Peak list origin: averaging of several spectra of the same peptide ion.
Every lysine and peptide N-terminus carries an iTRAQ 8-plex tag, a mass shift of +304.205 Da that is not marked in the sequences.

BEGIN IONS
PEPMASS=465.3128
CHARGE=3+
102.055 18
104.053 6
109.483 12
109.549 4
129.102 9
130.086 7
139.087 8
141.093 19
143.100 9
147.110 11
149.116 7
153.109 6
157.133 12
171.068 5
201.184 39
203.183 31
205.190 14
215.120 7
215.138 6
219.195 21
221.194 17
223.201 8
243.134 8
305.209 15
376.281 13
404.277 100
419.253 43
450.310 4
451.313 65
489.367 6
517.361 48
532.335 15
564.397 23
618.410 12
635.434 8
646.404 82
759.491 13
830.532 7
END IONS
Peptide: VLELALK
Confidence: high
Modified residues: only the fixed ones | Theoretical neutral mass: 1392.9166 Da | Matched intensity: 58% | Bond coverage: 6 of 6 | Residues the ladder does not order: none
Fragment matches: [(451.313, "y(1)"), (564.397, "y(2)"), (635.434, "y(3)"), (404.277, "b(1)"), (517.361, "b(2)"), (646.404, "b(3)"), (759.491, "b(4)"), (830.532, "b(5)"), (376.281, "a(1)"), (489.367, "a(2)"), (618.410, "a(3)"), (215.138, "internal LE-CO"), (243.134, "internal LE"), (102.055, "E immonium"), (305.209, "whole tag")]

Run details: The sample was taken from Arabidopsis thaliana. Which fragmentation method? HCD.